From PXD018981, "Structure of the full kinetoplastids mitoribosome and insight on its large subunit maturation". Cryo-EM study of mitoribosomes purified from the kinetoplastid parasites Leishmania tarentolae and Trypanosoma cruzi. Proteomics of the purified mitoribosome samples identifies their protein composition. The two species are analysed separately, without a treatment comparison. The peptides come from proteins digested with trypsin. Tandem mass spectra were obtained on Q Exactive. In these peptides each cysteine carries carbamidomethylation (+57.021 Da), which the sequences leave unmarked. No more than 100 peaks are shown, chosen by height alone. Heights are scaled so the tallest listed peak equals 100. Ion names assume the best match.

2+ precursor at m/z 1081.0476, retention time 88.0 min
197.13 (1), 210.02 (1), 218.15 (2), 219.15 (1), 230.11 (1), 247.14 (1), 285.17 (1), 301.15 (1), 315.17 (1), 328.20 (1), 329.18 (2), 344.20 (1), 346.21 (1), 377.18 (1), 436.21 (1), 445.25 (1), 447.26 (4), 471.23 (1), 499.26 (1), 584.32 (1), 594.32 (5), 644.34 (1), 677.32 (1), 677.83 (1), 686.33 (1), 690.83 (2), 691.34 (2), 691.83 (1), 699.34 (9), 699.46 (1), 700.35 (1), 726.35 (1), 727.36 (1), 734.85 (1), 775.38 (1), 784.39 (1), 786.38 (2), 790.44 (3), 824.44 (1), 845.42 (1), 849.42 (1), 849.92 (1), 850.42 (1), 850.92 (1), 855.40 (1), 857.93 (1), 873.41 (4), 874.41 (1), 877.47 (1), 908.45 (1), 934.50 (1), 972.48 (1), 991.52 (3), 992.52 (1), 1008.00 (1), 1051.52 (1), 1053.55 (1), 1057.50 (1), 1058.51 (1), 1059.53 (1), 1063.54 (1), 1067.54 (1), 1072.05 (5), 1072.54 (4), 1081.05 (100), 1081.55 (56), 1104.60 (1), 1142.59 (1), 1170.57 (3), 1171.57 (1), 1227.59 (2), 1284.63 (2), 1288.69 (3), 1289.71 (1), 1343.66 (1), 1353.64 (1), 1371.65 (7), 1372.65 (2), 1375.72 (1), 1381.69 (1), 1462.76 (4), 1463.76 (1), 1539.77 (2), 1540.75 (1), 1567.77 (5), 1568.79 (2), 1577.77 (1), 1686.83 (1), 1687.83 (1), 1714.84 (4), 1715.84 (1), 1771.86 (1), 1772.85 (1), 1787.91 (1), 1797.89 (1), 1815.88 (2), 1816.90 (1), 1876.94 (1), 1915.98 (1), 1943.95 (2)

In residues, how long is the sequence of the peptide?
Residue count: 22.

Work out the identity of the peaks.
y2 +AK	218.15
y3 +Q	346.21
y4 +T	447.26
y5 +F	594.32
y7 +PV	790.44
y8 +S	877.47
y9 +G	934.50
y10 +G	991.52
y11 +L	1104.60
y13 +PS	1288.69
y14 +S	1375.72
y15 +S	1462.76
y16 +D	1577.77
y19 +GEI	1876.94
b3 +AGR	285.17
b5 +GE	471.23
b6 +I	584.32
b7 +D	699.34
b8 +S	786.38
b9 +S	873.41
b11 +PS	1057.50
b12 +L	1170.57
b13 +G	1227.59
b14 +G	1284.63
b15 +S	1371.65
b15(2+)	686.33
b16(2+) +P	734.85
b17 +V	1567.77
b17(2+)	784.39
b18 +F	1714.84
b18(2+)	857.93
b19 +T	1815.88
b19(2+)	908.45
b20 +Q	1943.95
b20(2+)	972.48
b21(2+) +A	1008.00
y3-H2O	328.20
y3-NH3	329.18
b9-H2O	855.40
b15-H2O	1353.64
b15-H2O(2+)	677.32
b16-NH3(2+)	726.35
b17-H2O(2+)	775.38
b18-NH3(2+)	849.42
b19-H2O	1797.89
a12	1142.59
a15	1343.66
a17	1539.77
a18	1686.83
p-H2O(2+)	1072.05
p(2+)	1081.05
internal PV	197.13
internal VF-CO	219.15
internal TQ	230.11
internal VF	247.14
internal TQA	301.15
internal SLGG	315.17
internal PVF	344.20
internal FTQ	377.18
internal PVFT	445.25
internal PVFTQA	644.34
b15-H2O(2+) M+1	677.83
b7 M+1	700.35
b18-NH3(2+) M+1	849.92
b18-NH3(2+) M+2	850.42
b18-NH3(2+) M+3	850.92
b9 M+1	874.41
y10 M+1	992.52
b11 M+1	1058.51
p-H2O(2+) M+1	1072.54
p(2+) M+1	1081.55
b12 M+1	1171.57
b15 M+1	1372.65
y15 M+1	1463.76
b17 M+1	1568.79
a18 M+1	1687.83
b18 M+1	1715.84

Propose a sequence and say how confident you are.
1) AGRGEIDSSPSLGGSPVFTQAK, firm

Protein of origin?
Uncharacterized protein (C3747_7g324, A0A2V2XHM1, Trypanosoma cruzi), residues 62 to 83; it is shared, with other genes numbering 2.